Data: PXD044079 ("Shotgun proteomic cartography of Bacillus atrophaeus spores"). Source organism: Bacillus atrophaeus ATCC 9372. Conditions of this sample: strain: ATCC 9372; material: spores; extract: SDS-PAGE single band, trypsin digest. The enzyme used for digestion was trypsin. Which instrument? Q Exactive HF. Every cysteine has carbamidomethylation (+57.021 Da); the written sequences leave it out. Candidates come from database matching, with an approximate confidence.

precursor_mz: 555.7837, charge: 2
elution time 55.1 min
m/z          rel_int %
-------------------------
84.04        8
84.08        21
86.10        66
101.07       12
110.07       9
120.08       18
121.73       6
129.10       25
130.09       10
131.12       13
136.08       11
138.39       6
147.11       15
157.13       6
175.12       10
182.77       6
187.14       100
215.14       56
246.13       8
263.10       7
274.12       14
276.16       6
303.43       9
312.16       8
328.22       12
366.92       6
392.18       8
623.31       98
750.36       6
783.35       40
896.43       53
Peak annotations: a2 at 187.14, y5 at 623.31, immonium L/I at 86.10, b2 at 215.14, y7 at 896.43, y6 at 783.35, internal IC at 274.12, b3 at 328.22, immonium Y at 136.08, y1 at 175.12, y5(2+) at 312.16, y6(2+) at 392.18, internal IC-CO at 246.13, y2 at 276.16
Shortlist:
  TIICPYSTR (99%)
Mods: only the fixed ones
Share of listed intensity explained: 73%
Taxon: Bacillus atrophaeus
Measured neutral mass: 1109.553 Da
Order taken from the database: T1-I2, P5-S7